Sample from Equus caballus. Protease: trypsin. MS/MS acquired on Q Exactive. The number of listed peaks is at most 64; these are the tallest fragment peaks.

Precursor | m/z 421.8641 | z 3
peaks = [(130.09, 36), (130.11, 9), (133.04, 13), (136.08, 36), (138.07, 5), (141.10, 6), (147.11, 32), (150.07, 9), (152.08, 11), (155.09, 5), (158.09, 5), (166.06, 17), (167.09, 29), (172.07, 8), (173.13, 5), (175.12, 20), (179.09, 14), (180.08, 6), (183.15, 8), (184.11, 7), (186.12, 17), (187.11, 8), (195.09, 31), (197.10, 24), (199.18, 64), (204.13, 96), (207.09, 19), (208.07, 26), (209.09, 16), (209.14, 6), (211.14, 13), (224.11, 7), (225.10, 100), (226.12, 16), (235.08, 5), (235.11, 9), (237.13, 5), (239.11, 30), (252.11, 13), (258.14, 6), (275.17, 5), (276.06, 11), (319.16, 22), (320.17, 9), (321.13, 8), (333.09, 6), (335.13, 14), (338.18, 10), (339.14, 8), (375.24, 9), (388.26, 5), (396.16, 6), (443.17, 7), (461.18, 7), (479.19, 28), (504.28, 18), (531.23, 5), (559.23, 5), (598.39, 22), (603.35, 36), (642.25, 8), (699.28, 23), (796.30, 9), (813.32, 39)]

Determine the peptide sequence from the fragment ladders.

Charge 3+ and m/z 421.8641 put the neutral mass of the precursor at 1262.570 Da.

y series, reading in from the C-terminus, initial value water plus a proton (19.018):
y1 147.11: +128.09 = K
y2 204.13: +57.02 = G
y3 319.16: +115.03 = D
y4 479.19: +160.03 = C(+57.02)
y5 642.25: +163.06 = Y
y6 699.28: +57.03 = G
y7 813.32: +114.04 = N
From the last y ion to the intact peptide (MH+): 450.26 = a gap, not read here

Putting the steps together: [gap 450.26]NGYC[Carbamidomethyl]DGK. This is not a full sequence.

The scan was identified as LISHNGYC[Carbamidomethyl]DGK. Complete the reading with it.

- LISH: calculated 450.259, observed 450.26
The peptide's calculated mass is 1262.571 Da.

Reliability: high, 99%
Peak labels:
y1-NH3: 130.09
immonium C(cam): 133.04
immonium Y: 136.08
y1: 147.11
y2-H2O: 186.12
y2-NH3: 187.11
a2: 199.18
y2: 204.13
y3: 319.16
internal ISH-H2O: 320.17
internal SHN-H2O: 321.13
internal C[Carbamidomethyl]DG: 333.09
internal NGY: 335.13
internal ISH: 338.18
internal SHN: 339.14
internal SHNG: 396.16
y4-H2O: 461.18
y4: 479.19
y5: 642.25
y6: 699.28
y7-NH3: 796.30
y7: 813.32